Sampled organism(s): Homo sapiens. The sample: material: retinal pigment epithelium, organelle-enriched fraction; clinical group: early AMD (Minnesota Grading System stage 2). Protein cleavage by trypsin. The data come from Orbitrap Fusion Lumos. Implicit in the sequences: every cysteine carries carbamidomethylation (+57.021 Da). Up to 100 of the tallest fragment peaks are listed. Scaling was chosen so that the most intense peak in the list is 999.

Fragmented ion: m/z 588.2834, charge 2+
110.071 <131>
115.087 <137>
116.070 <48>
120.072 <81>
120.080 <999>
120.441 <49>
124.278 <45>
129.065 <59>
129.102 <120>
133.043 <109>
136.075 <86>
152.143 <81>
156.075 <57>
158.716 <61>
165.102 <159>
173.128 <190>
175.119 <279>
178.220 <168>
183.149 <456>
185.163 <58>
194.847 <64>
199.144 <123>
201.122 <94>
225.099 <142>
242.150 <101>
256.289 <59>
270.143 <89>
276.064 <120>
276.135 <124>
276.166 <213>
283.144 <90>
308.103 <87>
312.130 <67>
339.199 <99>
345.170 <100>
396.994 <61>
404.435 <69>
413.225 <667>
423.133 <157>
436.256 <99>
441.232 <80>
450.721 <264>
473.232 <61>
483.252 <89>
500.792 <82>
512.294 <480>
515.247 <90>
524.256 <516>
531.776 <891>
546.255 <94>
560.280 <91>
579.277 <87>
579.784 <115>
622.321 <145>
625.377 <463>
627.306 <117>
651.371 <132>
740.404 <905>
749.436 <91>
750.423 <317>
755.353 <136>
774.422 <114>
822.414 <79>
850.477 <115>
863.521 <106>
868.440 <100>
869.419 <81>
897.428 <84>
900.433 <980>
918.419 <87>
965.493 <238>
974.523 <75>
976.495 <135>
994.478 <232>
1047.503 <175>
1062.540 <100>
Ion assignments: 110.071 = Imm-H, 120.080 = Imm-F, 129.065 = b2, 133.043 = Imm-C(cam), 175.119 = y1, 276.064 = internal CD, 276.135 = b3, 276.166 = y2, 413.225 = y3, 423.133 = internal FCD, 450.721 = y7++, 512.294 = y4, 515.247 = y8-H2O++, 524.256 = y8++, 579.277 = precursor-H2O++, 579.784 = precursor-H2O++ iso1, 625.377 = y5, 740.404 = y6, 900.433 = y7, 1047.503 = y8
Interpretation: GAFCDLVHTR
Confidence in the match: 0.99
Modifications: only the fixed ones
Monoisotopic mass: 1174.5553 Da
Explained intensity: 50%
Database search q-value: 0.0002
Protein's organism: Homo sapiens
Cleavage: one end was not made by the enzyme
Order not fixed by the main ion series: G1-A2